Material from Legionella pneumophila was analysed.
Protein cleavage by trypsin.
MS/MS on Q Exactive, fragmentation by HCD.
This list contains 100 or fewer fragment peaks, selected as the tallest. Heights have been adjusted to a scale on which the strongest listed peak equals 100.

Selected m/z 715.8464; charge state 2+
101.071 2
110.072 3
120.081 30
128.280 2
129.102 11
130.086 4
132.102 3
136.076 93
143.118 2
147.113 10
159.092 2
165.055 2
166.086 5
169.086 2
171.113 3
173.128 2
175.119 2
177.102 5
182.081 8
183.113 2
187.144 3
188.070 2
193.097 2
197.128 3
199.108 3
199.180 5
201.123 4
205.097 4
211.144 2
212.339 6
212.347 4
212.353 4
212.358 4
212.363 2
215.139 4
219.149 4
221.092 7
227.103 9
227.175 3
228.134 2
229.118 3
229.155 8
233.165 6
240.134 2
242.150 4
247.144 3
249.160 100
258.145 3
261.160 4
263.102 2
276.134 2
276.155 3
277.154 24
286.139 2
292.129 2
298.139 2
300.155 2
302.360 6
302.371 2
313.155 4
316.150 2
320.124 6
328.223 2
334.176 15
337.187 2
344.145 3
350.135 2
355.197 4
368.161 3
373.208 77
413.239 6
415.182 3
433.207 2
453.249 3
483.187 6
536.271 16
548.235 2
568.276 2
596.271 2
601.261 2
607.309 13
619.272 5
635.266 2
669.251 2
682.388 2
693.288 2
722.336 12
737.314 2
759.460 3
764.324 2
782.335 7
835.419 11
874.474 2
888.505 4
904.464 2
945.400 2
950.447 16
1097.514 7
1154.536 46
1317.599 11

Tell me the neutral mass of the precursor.
1429.678 Da, where the mass equals 2 times (m/z − 1.00728).

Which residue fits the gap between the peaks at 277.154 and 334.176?
gap=57.022; residue=glycine (G); residue mass=57.021

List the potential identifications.
IYGFDLDAYPEK
Posterior probability: 0.99

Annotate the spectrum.
147.113 y1, 276.155 y2, 373.208 y3, 536.271 y4, 607.309 y5, 722.336 y6, 835.419 y7, 950.447 y8, 1097.514 y9, 1154.536 y10, 1317.599 y11, 277.154 b2, 334.176 b3, 596.271 b5, 129.102 y1-H2O, 130.086 y1-NH3, 258.145 y2-H2O, 355.197 y3-H2O, 249.160 a2, 568.276 a5, 177.102 internal-GF-CO, 193.097 internal-YG-CO, 199.108 internal-PE-CO, 201.123 internal-DL-CO, 205.097 internal-GF, 221.092 internal-YG, 227.103 internal-PE, 229.118 internal-DL, 263.102 internal-FD, 300.155 internal-LDA, 320.124 internal-GFD, 344.145 internal-DLD, 350.135 internal-DAY, 368.161 internal-YGF, 415.182 internal-DLDA, 433.207 internal-GFDL, 483.187 internal-YGFD, 120.081 imm. F, 136.076 imm. Y